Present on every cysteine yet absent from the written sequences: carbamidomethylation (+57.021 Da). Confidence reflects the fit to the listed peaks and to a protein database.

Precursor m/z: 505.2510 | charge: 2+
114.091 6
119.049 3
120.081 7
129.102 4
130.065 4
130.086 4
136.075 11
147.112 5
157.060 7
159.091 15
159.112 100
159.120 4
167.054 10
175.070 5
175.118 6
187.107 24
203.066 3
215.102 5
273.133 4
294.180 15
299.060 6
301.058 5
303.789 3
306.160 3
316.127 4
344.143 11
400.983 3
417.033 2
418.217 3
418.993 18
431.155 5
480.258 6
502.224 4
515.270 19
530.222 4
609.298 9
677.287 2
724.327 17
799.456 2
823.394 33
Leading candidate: SVVDEWFK (99%)
Modifications: none; Formula: C48H68N10O14; Share of listed intensity explained: 67%; Bond coverage: 6 of 7; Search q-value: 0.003; Residues whose order the peaks leave open: S1-V2
Explained peaks: 147.112 y1 | 294.180 y2 | 480.258 y3 | 609.298 y4 | 724.327 y5 | 823.394 y6 | 187.107 b2 | 129.102 y1-H2O | 130.086 y1-NH3 | 159.112 a2 | 215.102 internal VD | 316.127 internal EW | 344.143 internal VDE | 431.155 internal DEW | 530.222 internal VDEW | 120.081 imm F | 159.091 imm W

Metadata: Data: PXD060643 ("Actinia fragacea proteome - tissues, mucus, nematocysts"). Material from Actinia fragacea was analysed. enzyme=trypsin. Instrument and fragmentation method: Q Exactive HF, HCD.